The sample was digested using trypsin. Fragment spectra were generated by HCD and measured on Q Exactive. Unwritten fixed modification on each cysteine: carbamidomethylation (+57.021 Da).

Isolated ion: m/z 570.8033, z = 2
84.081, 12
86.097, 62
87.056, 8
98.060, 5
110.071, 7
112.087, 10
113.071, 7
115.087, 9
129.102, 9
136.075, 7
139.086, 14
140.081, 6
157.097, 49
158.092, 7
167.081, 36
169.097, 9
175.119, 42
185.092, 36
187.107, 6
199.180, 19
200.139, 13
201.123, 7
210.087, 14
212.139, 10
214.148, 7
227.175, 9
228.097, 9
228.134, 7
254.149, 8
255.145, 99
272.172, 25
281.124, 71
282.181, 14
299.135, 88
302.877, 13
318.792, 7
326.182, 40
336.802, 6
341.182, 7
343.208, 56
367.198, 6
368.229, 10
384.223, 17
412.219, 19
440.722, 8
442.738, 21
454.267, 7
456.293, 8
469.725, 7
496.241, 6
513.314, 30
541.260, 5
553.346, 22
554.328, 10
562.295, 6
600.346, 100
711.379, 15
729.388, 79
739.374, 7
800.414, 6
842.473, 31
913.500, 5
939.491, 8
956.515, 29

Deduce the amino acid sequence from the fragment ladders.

The neutral mass calculated from the precursor m/z 570.8033 and charge 2+ is 1139.592 Da.

In the y series, reading runs from the C-terminus and begins at water plus a proton (19.018):
y1 175.119: +156.101 = R
y3 343.208: +168.089 = a gap that fits A + P (order open)
y4 456.293: +113.085 = L/I
y5 513.314: +57.021 = G
y6 600.346: +87.032 = S
y7 729.388: +129.042 = E
y8 842.473: +113.085 = L/I
y9 956.515: +114.042 = N
From the final y ion to the full peptide (MH+): 184.08 = a gap that fits P + S (order open)

b series | from N-terminus | start H+ (1.007):
b1 98.060: +97.053 = maybe P
b2 185.092: +87.032 = S
b3 299.135: +114.043 = N
b4 412.219: +113.084 = L/I
b5 541.260: +129.041 = E

These singly charged ions give only part of the sequence: [gap 97.053]SNLESGL[gap 168.089]R. Leu and Ile weigh the same, so both are written L.

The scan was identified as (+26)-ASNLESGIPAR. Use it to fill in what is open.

97.053: (+26)-A, 97.053 by calculation
168.089: PA, 168.090 by calculation
The peptide's calculated mass is 1139.593 Da.

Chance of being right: 0.90
Peak labels:
86.10: immonium L/I
87.06: immonium N
98.06: b1+
112.09: immonium R-NH3
157.10: a2+
158.09: y1-NH3+
167.08: b2-H2O+
169.10: int PA
175.12: y1+
185.09: b2+
200.14: int NL-CO
228.13: int NL
281.12: b3-H2O+
282.18: int IPA
299.14: b3+
326.18: y3-NH3+
343.21: y3+
384.22: a4+
412.22: b4+
456.29: y4+
513.31: y5+
541.26: b5+
562.30: precursor-NH3++
600.35: y6+
711.38: y7-H2O+
729.39: y7+
842.47: y8+
939.49: y9-NH3+
956.52: y9+